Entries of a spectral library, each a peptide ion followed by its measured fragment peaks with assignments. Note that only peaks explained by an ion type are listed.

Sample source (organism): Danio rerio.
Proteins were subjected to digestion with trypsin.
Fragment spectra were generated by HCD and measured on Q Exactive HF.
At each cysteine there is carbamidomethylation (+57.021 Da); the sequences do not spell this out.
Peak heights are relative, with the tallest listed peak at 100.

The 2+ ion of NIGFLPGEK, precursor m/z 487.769
120.081	2	imm. F
129.103	2	y1-H2O
130.087	2	y1-NH3
147.113	3	y1
155.082	2	int(PG)
200.140	100	a2
205.098	2	int(GF)
211.108	2	b2-NH3
228.135	16	b2
257.161	1	a3
258.145	2	y2-H2O
268.129	1	b3-NH3
276.156	2	y2
284.124	10	int(PGE)
285.156	3	b3
318.182	2	int(IGF)
333.177	3	y3
397.207	1	int(LPGE)
412.220	5	y4-H2O
430.230	76	y4
479.256	2	precursor-NH3(2+)
525.305	2	y5-H2O
543.315	10	y5
690.382	7	y6
747.405	67	y7
860.485	1	y8
Reliability: 99%

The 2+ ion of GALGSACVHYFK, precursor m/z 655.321
110.072	10	imm. H
120.081	27	imm. F
129.066	11	b2
129.103	29	y1-H2O
130.087	21	y1-NH3
136.076	6	imm. Y
147.113	30	y1
157.134	6	int(AL-CO)
171.113	11	int(LG)
185.129	6	int(AL)
224.141	5	b3-H2O
242.150	15	b3
271.177	5	a4
294.182	30	y2
299.173	8	b4
301.129	11	int(HY)
397.164	6	int(CVH)
457.247	25	b6
462.726	6	y7(2+)
506.240	15	y8(2+)
534.751	32	y9(2+)
582.291	8	y10-H2O(2+)
591.292	19	y10(2+)
594.308	22	y4
618.290	6	y11-NH3(2+)
693.371	12	y5
853.402	28	b9
924.438	29	y7
1011.472	37	y8
1016.452	6	b10
1050.484	10	y9-H2O
1068.495	100	y9
1181.570	11	y10
Reliability: 99%

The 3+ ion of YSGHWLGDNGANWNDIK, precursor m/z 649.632
110.072	14	imm. H
129.103	26	y1-H2O
130.087	17	y1-NH3
136.076	100	imm. Y
147.113	36	y1
159.092	38	imm. W
172.072	8	int(NG)
195.088	9	int(GH)
223.108	15	a2
230.077	9	int(DN)
251.103	8	b2
260.197	51	y2
273.134	7	int(NW-CO)
282.120	8	int(SGH)
301.129	13	int(NW)
344.119	8	int(GDNG)
375.225	14	y3
381.168	8	int(GHW)
416.158	13	int(WND)
417.191	12	a4
445.184	19	b4
468.199	9	int(SGHW)
489.267	33	y4
535.229	6	b10-H2O(2+)
535.723	8	b10-NH3(2+)
544.233	14	b10(2+)
603.269	13	a5
631.261	21	b5
675.348	51	y5
716.356	9	a6
744.347	26	b6
772.365	23	y6-NH3
789.390	89	y6
801.361	10	b7
860.428	22	y7
916.398	22	b8
917.445	28	y8
1070.440	7	b10-NH3
1087.455	16	b10
1141.470	6	b11-NH3
1158.501	8	b11
1186.505	6	y11-NH3
Reliability: 99%

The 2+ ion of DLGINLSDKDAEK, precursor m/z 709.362
129.103	93	y1-H2O
147.113	45	y1
201.124	64	a2
286.140	100	b3
595.308	40	y11(2+)
792.370	56	y7
905.475	42	y8
1019.494	59	y9
Reliability: 99%

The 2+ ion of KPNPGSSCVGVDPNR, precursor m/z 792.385
175.119	8	y1
212.104	8	int(PN)
226.156	11	b2
322.188	11	b3-H2O
323.170	5	b3-NH3
340.202	5	b3
369.186	6	y3-NH3
386.215	100	y3
501.242	8	y4
533.266	8	b11-H2O(2+)
622.791	16	y12(2+)
657.333	9	y6
728.339	13	y14(2+)
783.371	12	precursor-H2O(2+)
783.872	19	precursor-NH3(2+)
1003.481	5	y9
1180.542	5	b12-H2O
1198.553	39	b12
1244.578	26	y12
1358.629	6	y13
1455.658	5	y14
1456.667	6	y14 13C
Reliability: 99%